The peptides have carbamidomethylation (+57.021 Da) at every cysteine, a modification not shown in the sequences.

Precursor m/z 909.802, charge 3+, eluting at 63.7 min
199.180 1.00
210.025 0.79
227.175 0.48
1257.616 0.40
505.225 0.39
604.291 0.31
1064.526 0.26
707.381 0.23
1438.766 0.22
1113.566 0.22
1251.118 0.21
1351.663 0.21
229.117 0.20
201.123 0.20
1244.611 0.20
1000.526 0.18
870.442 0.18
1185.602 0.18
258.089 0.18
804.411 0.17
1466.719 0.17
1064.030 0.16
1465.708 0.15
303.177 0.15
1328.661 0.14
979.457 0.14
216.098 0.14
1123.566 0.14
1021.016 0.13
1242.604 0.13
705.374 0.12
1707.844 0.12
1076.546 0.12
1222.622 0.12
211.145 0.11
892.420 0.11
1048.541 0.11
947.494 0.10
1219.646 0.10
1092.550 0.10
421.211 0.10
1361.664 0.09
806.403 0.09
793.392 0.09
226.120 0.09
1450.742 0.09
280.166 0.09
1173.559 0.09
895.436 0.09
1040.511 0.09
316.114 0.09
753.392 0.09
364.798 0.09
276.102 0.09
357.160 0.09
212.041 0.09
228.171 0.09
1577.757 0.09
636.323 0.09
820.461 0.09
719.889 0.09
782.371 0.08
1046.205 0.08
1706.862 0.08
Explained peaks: 505.225 -> y4; 604.291 -> y5; 804.411 -> y7; 1000.526 -> y9; 1257.616 -> y11; 1328.661 -> y12; 1465.708 -> y13; 1706.862 -> y15; 1064.030 -> y19(2+); 1113.566 -> y20(2+); 1185.602 -> y22(2+); 1251.118 -> y23(2+); 227.175 -> b2; 1242.604 -> y23-NH3(2+); 199.180 -> a2; 258.089 -> MGS-H2O internal; 276.102 -> MGS internal; 357.160 -> CPV internal; 421.211 -> VSSF internal; 1064.526 -> y19(2+) M+1; 1466.719 -> y13 M+1
Call: IIMGSVSSFVIQHAPCPVTVVKDNE
Probability correct: 99%
Protein match: (thale cress) hypothetical protein (AXX17_At3g48390, A0A384LEC5); Location: 136-160; Observed mass: 2726.384 Da

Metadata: This sample is of Arabidopsis thaliana origin. Recorded for this sample: strain: Col-0; material: seedlings; time: 2 weeks old. The peptides come from proteins digested with trypsin. How were the spectra acquired? On Q Exactive, using HCD.